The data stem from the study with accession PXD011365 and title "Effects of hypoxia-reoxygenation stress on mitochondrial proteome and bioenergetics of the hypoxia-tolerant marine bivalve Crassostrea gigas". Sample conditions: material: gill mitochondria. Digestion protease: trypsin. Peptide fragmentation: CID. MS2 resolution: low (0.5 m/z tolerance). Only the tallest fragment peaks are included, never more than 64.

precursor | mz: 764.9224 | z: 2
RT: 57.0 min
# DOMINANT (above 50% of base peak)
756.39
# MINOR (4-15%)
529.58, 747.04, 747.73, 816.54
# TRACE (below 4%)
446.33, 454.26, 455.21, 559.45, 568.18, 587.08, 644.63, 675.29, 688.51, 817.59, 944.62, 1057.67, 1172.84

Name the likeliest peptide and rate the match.
QLDDLKQELGTLR (99%)

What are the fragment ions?
446.33 is y4+, 559.45 is y5+ +L, 816.54 is y7+ +QE, 944.62 is y8+ +K, 1057.67 is y9+ +L, 529.58 is y9++, 587.08 is y10++ +D, 454.26 is b4-H2O+, 756.39 is precursor-H2O++, 817.59 is y7+ iso1

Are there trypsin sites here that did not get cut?
1, after K6.

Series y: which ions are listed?
y4, y5, y7, y8, y9 and y10.

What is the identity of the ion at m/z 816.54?
m/z 816.54 is labelled y7+, which refers to the last 7 residues (QELGTLR), charge 1+.